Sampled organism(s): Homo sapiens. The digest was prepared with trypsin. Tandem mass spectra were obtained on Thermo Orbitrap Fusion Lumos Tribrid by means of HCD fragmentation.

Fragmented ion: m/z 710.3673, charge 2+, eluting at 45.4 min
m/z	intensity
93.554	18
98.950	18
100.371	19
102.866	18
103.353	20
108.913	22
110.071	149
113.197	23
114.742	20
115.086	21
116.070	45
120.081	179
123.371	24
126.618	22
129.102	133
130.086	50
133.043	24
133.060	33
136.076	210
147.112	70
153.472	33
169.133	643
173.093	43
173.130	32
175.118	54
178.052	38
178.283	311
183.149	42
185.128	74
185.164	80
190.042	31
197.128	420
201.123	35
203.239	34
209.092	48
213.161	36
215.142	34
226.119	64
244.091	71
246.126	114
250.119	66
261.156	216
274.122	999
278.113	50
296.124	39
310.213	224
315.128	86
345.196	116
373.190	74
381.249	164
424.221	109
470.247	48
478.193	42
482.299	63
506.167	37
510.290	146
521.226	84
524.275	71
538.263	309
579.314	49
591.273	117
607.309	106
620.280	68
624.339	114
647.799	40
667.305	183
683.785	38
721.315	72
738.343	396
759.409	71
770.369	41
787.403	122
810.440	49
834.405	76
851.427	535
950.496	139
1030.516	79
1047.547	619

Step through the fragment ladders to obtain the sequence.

Since the precursor at m/z 710.3673 has charge 2+, its neutral mass is 1418.720 Da.

y ladder, starting at 19.018 for water plus a proton, read from the C-terminus:
y1 147.112: +128.094 = K
y2 261.156: +114.044 = N
y3 424.221: +163.065 = Y
y4 538.263: +114.042 = N
y5 667.305: +129.042 = E
y6 738.343: +71.038 = A
y7 851.427: +113.084 = L/I
y8 950.496: +99.069 = V
y9 1047.547: +97.051 = P
Gap from the last y ion to MH+: 372.18 = a gap that this step does not resolve

b series, reading in from the N-terminus, initial value a proton (1.007):
b? 274.122: +273.115 = possibly C(+57.02) + L/I, or S + W
b? 373.190: +99.068 = V
b? 470.247: +97.057 = P

These steps get as far as (273.115 Da)VPVLAENYNK, leaving the gaps open. Any L could be I.

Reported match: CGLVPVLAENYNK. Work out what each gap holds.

CGL weighs 273.115, for the gap of 273.115.
Calculated mass 1418.723 Da; observed 1418.720 Da.

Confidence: very strong, 99%
Matched peaks: y1-H2O at 129.10 | y1-NH3 at 130.09 | a2 at 133.04 | Imm-Y at 136.08 | y1 at 147.11 | internal VP-CO at 169.13 | internal LA at 185.13 | internal LV-CO at 185.16 | internal VP at 197.13 | internal LV at 213.16 | internal EN at 244.09 | a3 at 246.13 | internal NY-CO at 250.12 | y2 at 261.16 | b3 at 274.12 | internal NY at 278.11 | internal LVP at 310.21 | internal AEN at 315.13 | a4 at 345.20 | b4 at 373.19 | internal PVLA at 381.25 | y3 at 424.22 | b5 at 470.25 | internal AENY at 478.19 | internal PVLAE at 510.29 | y9++ at 524.28 | y4 at 538.26 | internal PVLAEN at 624.34 | y5 at 667.31 | y6-NH3 at 721.32 | y6 at 738.34 | y7-NH3 at 834.41 | y7 at 851.43 | y8 at 950.50 | y9-NH3 at 1030.52 | y9 at 1047.55